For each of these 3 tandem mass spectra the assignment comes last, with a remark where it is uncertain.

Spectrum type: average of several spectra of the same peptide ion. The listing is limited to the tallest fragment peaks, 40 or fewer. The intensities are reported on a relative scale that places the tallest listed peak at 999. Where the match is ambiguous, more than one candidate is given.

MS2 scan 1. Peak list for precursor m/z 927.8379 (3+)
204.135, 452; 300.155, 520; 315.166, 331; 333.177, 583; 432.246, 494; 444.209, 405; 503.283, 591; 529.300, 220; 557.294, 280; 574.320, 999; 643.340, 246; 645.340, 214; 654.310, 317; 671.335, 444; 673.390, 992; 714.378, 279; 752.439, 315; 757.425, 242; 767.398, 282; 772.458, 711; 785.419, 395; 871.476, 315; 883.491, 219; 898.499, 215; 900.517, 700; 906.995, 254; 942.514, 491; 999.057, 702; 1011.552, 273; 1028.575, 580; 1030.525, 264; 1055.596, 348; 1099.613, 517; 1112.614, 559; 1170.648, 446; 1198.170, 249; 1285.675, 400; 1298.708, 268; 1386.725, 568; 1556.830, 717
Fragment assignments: 204.135 [y2], 333.177 [y3], 432.246 [y4], 503.283 [y5], 574.320 [y6], 673.390 [y7], 772.458 [y8], 900.517 [y9], 1028.575 [y10], 1099.613 [y11], 1170.648 [y12], 1285.675 [y13], 643.340 [y13(2+)], 1386.725 [y14], 1556.830 [y16], 1198.170 [y24(2+)], 300.155 [b3], 444.209 [b5], 557.294 [b6], 671.335 [b7], 315.166 [y3-18], 883.491 [y9-17], 1011.552 [y10-17], 654.310 [b7-17], 767.398 [b8-17], 529.300 [a6]
ID: LADSGLNIIAAK(cm)GLTDAAQQVVAAVEGK - 99%
PTMs: carboxymethylation on K12 | Organism: Escherichia coli

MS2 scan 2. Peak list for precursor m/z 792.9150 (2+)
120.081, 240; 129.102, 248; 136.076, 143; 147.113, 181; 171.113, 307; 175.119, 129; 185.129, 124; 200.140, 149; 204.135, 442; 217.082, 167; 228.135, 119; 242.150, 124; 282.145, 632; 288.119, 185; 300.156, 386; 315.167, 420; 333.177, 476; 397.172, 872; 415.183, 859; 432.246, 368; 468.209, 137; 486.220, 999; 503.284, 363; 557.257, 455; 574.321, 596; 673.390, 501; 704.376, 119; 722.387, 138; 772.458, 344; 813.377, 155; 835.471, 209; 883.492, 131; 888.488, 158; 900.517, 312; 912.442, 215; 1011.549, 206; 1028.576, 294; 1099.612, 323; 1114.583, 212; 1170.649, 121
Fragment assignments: 147.113 [y1], 204.135 [y2], 333.177 [y3], 432.246 [y4], 503.284 [y5], 574.321 [y6], 673.390 [y7], 772.458 [y8], 900.517 [y9], 1028.576 [y10], 1099.612 [y11], 1170.649 [y12], 300.156 [b3], 415.183 [b4], 486.220 [b5], 557.257 [b6], 813.377 [b8], 912.442 [b9], 129.102 [y1-18], 315.167 [y3-18], 883.492 [y9-17], 282.145 [b3-18], 397.172 [b4-18], 468.209 [b5-18], 171.113 [a2], 200.140 [int QV-28], 217.082 [int TD], 228.135 [int QV], 242.150 [int VAA], 288.119 [int TDA]
ID: (fo)-GLTDAAQQVVAAVEGK - 60% / GLT(fo)DAAQQVVAAVEGK - 35%
Same sequence; the site is what is uncertain.
Organism: Escherichia coli

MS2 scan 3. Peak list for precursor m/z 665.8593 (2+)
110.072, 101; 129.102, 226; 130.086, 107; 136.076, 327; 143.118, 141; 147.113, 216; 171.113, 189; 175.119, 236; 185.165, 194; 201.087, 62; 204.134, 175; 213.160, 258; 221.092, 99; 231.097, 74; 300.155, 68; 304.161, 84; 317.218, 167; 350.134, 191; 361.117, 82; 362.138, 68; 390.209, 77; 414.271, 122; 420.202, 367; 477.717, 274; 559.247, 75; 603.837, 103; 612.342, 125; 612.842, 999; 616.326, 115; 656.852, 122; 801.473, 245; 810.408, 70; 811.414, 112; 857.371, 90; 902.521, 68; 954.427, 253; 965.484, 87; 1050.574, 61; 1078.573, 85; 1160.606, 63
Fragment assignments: 147.113 [y1], 801.473 [y6], 902.521 [y7], 1160.606 [y9], 616.326 [y10(2+)], 171.113 [b2], 300.155 [b3], 129.102 [y1-18], 130.086 [y1-17], 143.118 [a2], 656.852 [parent-18(2+)], 110.072 [Imm-H]
ID: VAEETPH(cam)LIHK - 50% / VAEETPHLIH(cam)K - 50%
Same sequence; the site is what is uncertain.
Organism: Escherichia coli

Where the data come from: The material is from Escherichia coli. Acquired with HCD fragmentation.